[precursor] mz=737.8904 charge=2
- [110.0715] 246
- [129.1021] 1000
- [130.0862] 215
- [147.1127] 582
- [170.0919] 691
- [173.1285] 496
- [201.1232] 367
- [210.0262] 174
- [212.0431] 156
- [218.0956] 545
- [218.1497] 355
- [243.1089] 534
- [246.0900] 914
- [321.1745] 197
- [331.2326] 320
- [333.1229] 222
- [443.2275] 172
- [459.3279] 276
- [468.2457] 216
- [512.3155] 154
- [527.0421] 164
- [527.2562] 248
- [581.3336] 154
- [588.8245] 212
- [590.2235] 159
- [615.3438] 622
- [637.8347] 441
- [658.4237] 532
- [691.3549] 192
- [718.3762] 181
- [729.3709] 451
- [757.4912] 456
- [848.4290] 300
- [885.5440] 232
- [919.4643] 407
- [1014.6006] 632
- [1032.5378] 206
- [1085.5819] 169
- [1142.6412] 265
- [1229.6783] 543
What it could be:
1) NMSQEQVAQKLAK (0.99)
Molecular formula: C61H107N19O21S; Calculated monoisotopic mass: 1473.7610 Da; Error: +3.6 ppm; Bonds covered: 10 of 12; Protein: Nondiscriminating glutamyl-tRNA synthetase EARS2, mitochondrial (EARS2, Q5JPH6); Protein positions: 169-181
Matched peaks: {"y1-H2O": 129.1021, "y1-NH3": 130.0862, "y1": 147.1127, "y2-NH3": 201.1232, "a2": 218.0956, "y2": 218.1497, "b2": 246.0900, "y3": 331.2326, "b3": 333.1229, "y4": 459.3279, "b5": 590.2235, "y11²⁺": 615.3438, "y6": 658.4237, "prec-NH3²⁺": 729.3709, "y7": 757.4912, "y8": 885.5440, "y9": 1014.6006, "y10": 1142.6412, "y11": 1229.6783}

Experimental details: Species in the dataset: Homo sapiens and Mus musculus. Proteins were proteolysed with trypsin. The data come from Q Exactive.